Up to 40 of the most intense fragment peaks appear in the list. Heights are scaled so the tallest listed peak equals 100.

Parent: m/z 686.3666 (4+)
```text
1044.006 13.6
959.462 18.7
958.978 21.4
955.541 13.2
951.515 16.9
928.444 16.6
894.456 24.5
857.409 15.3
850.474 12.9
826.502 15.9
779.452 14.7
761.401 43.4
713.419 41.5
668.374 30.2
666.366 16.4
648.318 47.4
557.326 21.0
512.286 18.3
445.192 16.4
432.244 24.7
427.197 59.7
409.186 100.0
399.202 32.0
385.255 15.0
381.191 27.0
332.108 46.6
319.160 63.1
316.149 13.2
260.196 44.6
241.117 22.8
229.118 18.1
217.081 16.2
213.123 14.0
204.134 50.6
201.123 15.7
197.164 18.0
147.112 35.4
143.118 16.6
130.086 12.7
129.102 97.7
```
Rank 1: KILDSVGIEADDDRLNKVISELN(+0.98)GK
Confidence: 0.90
PTMs: deamidation on N23; Theoretical neutral mass: 2741.4447 Da; Mass error: -2.7 ppm; Explained intensity: 47%; Species: Homo sapiens; Precursor neutral mass: 2741.437 Da; Order taken from the database: K1-S5, V6-G7, A10-V18, S20-E21
Fragment matches: y1-H2O at 129.102, y1-NH3 at 130.086, y1 at 147.112, y2 at 204.134, y6-NH3++ at 316.149, y3 at 319.160, y4 at 432.244, int SELN(+0.98) at 445.192, b5 at 557.326, y6 at 648.318, b7 at 713.419, y7 at 761.401, b8 at 826.502, y16++ at 894.456, b9 at 955.541, y17++ at 958.978

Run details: The origin of the sample is Homo sapiens. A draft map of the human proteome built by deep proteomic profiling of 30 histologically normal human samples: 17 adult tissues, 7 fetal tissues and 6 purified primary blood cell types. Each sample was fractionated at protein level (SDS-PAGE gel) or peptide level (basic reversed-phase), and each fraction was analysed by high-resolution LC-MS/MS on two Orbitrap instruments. Sample details: clinical group: histologically normal; time: fetal; material: liver; extract: basic reversed-phase peptide fractionation; method: basic reversed-phase fractionation, LTQ Orbitrap Elite; fraction: 16. Digestion enzyme: trypsin. Fragmentation used: HCD.